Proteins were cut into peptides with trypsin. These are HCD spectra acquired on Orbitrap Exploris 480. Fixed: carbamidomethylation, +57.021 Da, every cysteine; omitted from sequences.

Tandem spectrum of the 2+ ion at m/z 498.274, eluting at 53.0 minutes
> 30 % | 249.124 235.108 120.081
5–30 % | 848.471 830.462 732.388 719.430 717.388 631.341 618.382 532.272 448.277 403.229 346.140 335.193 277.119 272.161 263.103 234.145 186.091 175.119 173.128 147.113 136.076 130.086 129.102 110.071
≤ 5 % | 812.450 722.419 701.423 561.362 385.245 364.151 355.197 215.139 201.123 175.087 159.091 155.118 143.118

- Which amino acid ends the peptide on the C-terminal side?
  That is lysine (K).

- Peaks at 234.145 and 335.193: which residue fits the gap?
  With a residue mass of 101.048, threonine (T) matches the gap of 101.048.

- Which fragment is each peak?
  immonium F: 120.081
y1-H2O+: 129.102
y1-NH3+: 130.086
y1+: 147.113
internal LT: 215.139
y2+: 234.145
a2+: 249.124
internal TGI: 272.161
b2+: 277.119
y3+: 335.193
internal TGIL: 385.245
y4+: 448.277
y5+: 561.362
y6+: 618.382
y7-H2O+: 701.423
y7+: 719.430
y8-H2O+: 830.462
y8+: 848.471

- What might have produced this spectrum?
  FETGILTSK
Match probability: 0.99
Runners-up: none found

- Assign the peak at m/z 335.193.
  Ion: y3+. m/z: 335.193. Corresponds to the last 3 residues (TSK), charge 1+.

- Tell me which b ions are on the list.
  b2.

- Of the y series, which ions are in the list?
  y1, y2, y3, y4, y5, y6, y7 and y8.

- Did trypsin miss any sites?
  Missed cleavages: none.